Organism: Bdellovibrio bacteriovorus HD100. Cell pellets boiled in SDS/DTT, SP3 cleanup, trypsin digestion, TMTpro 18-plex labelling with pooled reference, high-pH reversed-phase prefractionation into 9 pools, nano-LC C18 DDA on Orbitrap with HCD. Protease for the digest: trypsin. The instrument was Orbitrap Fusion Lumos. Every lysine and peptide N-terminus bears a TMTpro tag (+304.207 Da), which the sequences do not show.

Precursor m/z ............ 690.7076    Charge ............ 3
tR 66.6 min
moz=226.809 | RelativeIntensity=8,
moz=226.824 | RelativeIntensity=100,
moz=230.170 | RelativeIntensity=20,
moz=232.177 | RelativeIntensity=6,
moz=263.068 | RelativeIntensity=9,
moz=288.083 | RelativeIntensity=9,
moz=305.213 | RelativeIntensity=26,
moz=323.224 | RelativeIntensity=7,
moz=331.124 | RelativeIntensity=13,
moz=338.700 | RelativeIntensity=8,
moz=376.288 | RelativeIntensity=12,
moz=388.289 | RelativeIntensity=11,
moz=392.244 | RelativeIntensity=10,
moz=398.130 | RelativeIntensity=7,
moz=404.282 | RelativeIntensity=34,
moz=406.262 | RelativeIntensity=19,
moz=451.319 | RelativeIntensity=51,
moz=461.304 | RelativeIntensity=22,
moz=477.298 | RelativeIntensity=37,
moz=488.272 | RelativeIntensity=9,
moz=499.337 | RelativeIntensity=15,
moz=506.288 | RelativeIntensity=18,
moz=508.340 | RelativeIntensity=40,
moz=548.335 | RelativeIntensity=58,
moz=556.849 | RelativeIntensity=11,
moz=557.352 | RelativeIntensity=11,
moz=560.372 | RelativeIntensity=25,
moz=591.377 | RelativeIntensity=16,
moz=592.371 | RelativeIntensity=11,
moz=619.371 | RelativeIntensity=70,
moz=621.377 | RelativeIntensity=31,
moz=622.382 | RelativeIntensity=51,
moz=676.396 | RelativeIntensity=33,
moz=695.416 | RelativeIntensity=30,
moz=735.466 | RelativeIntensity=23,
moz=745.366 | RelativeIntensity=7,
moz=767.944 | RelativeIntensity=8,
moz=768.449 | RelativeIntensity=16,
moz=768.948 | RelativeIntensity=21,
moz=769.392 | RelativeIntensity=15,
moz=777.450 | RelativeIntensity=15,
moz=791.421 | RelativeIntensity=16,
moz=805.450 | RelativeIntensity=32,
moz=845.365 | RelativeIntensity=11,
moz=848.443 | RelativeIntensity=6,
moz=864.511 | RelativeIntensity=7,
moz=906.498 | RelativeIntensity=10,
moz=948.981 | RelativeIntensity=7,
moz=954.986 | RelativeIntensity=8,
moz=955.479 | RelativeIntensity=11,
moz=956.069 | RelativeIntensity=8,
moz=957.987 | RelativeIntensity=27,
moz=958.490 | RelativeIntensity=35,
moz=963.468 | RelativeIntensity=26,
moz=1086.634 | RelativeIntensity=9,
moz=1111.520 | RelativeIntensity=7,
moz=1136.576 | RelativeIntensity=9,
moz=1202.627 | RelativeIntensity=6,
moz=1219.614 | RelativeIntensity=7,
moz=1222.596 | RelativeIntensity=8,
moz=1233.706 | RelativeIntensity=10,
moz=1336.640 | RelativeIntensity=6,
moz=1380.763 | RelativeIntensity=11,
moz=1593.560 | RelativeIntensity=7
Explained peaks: 619.371 -> b3 | 622.382 -> y3 | 451.319 -> y1 | 508.340 -> y2 | 805.450 -> b4 | 305.213 -> tag ion | 735.466 -> y4 | 506.288 -> b2 | 591.377 -> a3 | 777.450 -> a4 | 331.124 -> int. TND | 392.244 -> b1 | 906.498 -> b5 | 488.272 -> b2-H2O | 864.511 -> y5
Likeliest peptide: SNLWTNDAELNGK, 99%
Modified residues: only the fixed ones
Mass error: -1.4 ppm
Share of listed intensity explained: 32%
Protein match: Subtilase (Bd0029, Q6MRP6)
Precursor neutral mass: 2069.101 Da
Order not fixed by the main ion series: N6-A8
Further peaks fit a co-eluting peptide: TAAQDGDM(+15.99)IFFGADNKK/4 at m/z 690.12, with 477.298 -> b2 | 548.335 -> b3 | 676.396 -> b4 | 791.421 -> b5 | 848.443 -> b6 | 963.468 -> b7